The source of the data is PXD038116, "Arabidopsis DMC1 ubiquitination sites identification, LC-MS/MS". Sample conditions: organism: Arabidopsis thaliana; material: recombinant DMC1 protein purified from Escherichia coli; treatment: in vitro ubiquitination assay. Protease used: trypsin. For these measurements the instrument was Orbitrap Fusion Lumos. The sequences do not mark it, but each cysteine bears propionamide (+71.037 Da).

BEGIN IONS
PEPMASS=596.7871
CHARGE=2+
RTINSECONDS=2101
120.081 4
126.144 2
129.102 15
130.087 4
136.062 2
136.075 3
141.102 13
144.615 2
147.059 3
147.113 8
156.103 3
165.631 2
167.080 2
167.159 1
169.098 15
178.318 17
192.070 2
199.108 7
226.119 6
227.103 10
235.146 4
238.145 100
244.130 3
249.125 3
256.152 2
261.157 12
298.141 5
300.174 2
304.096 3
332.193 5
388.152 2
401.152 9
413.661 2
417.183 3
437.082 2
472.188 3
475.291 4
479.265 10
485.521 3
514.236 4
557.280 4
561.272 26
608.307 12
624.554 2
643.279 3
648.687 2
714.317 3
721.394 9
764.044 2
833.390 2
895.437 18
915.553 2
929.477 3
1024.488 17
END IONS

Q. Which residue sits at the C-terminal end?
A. Lysine, K.

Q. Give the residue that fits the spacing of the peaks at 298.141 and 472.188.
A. Subtraction gives 174.047, which matches the residue mass of cysteine (C) with propionamide (174.046).

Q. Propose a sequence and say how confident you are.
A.
- APECIEFANK (high, 99%)

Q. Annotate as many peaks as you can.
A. y9^2+ (561.272), y7 (895.437), y8 (1024.488), y1-H2O (129.102), b2 (169.098), a2 (141.102), y2 (261.157), y5 (608.307), y4 (479.265), int PE (227.103), y6 (721.394), int PEC (401.152), y1 (147.113), int PE-CO (199.108), b3 (298.141), y3 (332.193), y1-NH3 (130.087), imm(F) (120.081), int PECI (514.236), int PECIE (643.279), b4 (472.188), b6 (714.317), int ECI (417.183), int EC (304.096), y2-NH3 (244.130)

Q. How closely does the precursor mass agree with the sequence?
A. The calculated m/z equals 596.7870; accordingly, the error equals +0.2 ppm.

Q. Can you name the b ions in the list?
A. b2, b3, b4 and b6.